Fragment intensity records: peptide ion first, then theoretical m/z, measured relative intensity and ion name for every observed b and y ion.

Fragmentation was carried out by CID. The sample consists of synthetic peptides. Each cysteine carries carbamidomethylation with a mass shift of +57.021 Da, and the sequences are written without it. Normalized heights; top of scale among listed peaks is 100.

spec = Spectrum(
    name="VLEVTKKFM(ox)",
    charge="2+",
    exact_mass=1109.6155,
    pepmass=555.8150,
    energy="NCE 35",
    peakList=[(166.053,2,"y_1"),(213.160,30,"b_2"),(313.122,14,"y_2"),(335.710,3,"b_6(2+)"),(342.202,37,"b_3"),(385.217,16,"y_6(2+)"),(399.758,3,"b_7(2+)"),(441.271,100,"b_4"),(449.739,87,"y_7(2+)"),(473.292,6,"b_8(2+)"),(506.281,78,"y_8(2+)"),(542.318,13,"b_5"),(569.312,20,"y_4"),(670.413,76,"b_6"),(769.428,58,"y_6"),(798.508,10,"b_7"),(898.470,71,"y_7"),(945.577,9,"b_8"),(1011.554,1,"y_8")]
)

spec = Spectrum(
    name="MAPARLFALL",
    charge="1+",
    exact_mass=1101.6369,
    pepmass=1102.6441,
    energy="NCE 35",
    peakList=[(527.276,30,"b_5"),(640.360,9,"b_6"),(732.477,6,"y_6"),(787.428,12,"b_7"),(803.514,3,"y_7"),(858.465,40,"b_8"),(900.567,29,"y_8"),(971.549,100,"b_9")]
)

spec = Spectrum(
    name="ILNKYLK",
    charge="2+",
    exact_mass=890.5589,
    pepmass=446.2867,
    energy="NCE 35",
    peakList=[(147.113,8,"y_1"),(227.175,19,"b_2"),(260.197,3,"y_2"),(276.181,1,"y_4(2+)"),(333.203,9,"y_5(2+)"),(341.218,3,"b_3"),(373.234,2,"b_6(2+)"),(389.745,33,"y_6(2+)"),(423.260,12,"y_3"),(469.313,3,"b_4"),(551.355,9,"y_4"),(632.377,5,"b_5"),(665.398,100,"y_5"),(745.461,21,"b_6"),(778.482,21,"y_6")]
)

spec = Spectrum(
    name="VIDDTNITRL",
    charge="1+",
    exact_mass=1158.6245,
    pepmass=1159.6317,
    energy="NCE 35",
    peakList=[(389.251,1,"y_3"),(502.335,2,"y_4"),(544.261,1,"b_5"),(616.378,3,"y_5"),(658.304,3,"b_6"),(717.425,100,"y_6"),(771.388,5,"b_7"),(832.452,78,"y_7"),(872.436,1,"b_8"),(947.479,3,"y_8"),(1028.537,13,"b_9"),(1060.563,1,"y_9")]
)

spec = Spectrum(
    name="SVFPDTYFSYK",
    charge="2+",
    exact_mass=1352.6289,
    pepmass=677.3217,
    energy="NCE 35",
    peakList=[(334.176,8,"b_3"),(510.737,7,"y_8(2+)"),(584.271,100,"y_9(2+)"),(923.415,1,"y_7"),(1020.467,50,"y_8"),(1167.536,15,"y_9")]
)

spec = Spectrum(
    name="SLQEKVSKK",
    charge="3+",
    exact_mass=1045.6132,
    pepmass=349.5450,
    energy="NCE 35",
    peakList=[(147.113,3,"y_1"),(201.123,11,"b_2"),(295.205,2,"y_5(2+)"),(329.182,4,"b_3"),(343.198,100,"b_6(2+)"),(359.727,3,"y_6(2+)"),(362.240,3,"y_3"),(423.756,39,"y_7(2+)"),(450.761,8,"b_8(2+)"),(458.225,2,"b_4"),(461.308,2,"y_4"),(480.298,5,"y_8(2+)")]
)

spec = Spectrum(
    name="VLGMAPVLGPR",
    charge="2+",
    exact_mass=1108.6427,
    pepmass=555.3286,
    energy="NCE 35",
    peakList=[(213.160,19,"b_2"),(270.181,11,"b_3"),(272.172,3,"y_2"),(319.703,3,"y_6(2+)"),(329.193,12,"y_3"),(355.221,3,"y_7(2+)"),(401.222,13,"b_4"),(420.742,2,"y_8(2+)"),(442.277,6,"y_4"),(449.252,11,"y_9(2+)"),(472.259,40,"b_5"),(505.794,12,"y_10(2+)"),(541.346,2,"y_5"),(569.312,1,"b_6"),(638.398,81,"y_6"),(668.380,4,"b_7"),(709.436,53,"y_7"),(781.464,10,"b_8"),(838.486,2,"b_9"),(840.476,8,"y_8"),(897.497,100,"y_9")]
)

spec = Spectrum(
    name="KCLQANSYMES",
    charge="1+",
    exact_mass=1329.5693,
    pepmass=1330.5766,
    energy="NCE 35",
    peakList=[(402.217,20,"b_3"),(529.196,24,"y_4"),(530.276,40,"b_4"),(601.313,52,"b_5"),(616.228,8,"y_5"),(715.356,52,"b_6"),(730.271,16,"y_6"),(801.308,12,"y_7"),(802.388,60,"b_7"),(929.367,12,"y_8"),(965.451,84,"b_8"),(1042.451,12,"y_9"),(1096.491,72,"b_9"),(1202.482,12,"y_10"),(1225.534,100,"b_10")]
)

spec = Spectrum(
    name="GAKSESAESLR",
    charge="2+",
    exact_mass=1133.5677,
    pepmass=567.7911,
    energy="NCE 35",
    peakList=[(175.119,10,"y_1"),(257.161,10,"b_3"),(288.203,6,"y_2"),(344.193,10,"b_4"),(375.235,19,"y_3"),(396.198,3,"y_7(2+)"),(424.193,3,"b_9(2+)"),(439.714,13,"y_8(2+)"),(473.235,19,"b_5"),(480.735,10,"b_10(2+)"),(503.762,68,"y_9(2+)"),(504.278,45,"y_4"),(539.280,71,"y_10(2+)"),(560.267,19,"b_6"),(575.315,13,"y_5"),(631.305,6,"b_7"),(662.347,45,"y_6"),(760.347,16,"b_8"),(791.389,42,"y_7"),(847.379,3,"b_9"),(878.421,100,"y_8"),(960.463,13,"b_10"),(1006.516,68,"y_9")]
)

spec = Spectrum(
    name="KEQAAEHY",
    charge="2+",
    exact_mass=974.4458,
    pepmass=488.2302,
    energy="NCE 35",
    peakList=[(182.081,6,"y_1"),(258.145,4,"b_2"),(264.642,4,"b_5(2+)"),(319.140,23,"y_2"),(359.661,2,"y_6(2+)"),(397.693,100,"b_7(2+)"),(424.183,3,"y_7(2+)"),(448.183,6,"y_3"),(457.241,24,"b_4"),(519.220,8,"y_4"),(528.278,5,"b_5"),(590.257,9,"y_5"),(657.320,22,"b_6"),(718.315,9,"y_6"),(794.379,10,"b_7"),(847.358,32,"y_7")]
)

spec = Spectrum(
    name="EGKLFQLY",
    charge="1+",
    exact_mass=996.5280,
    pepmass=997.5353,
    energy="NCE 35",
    peakList=[(315.166,2,"b_3"),(428.250,9,"b_4"),(570.292,3,"y_4"),(575.319,21,"b_5"),(683.376,3,"y_5"),(703.377,30,"b_6"),(811.471,13,"y_6"),(816.461,100,"b_7"),(868.493,10,"y_7")]
)

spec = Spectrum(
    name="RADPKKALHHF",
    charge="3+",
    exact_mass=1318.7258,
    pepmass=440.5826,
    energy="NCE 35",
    peakList=[(303.145,3,"y_2"),(343.172,62,"b_3"),(376.714,3,"y_6(2+)"),(489.288,100,"y_8(2+)"),(509.301,4,"b_9(2+)"),(568.320,1,"b_5"),(577.831,3,"b_10(2+)"),(624.325,2,"y_5"),(752.420,3,"y_6")]
)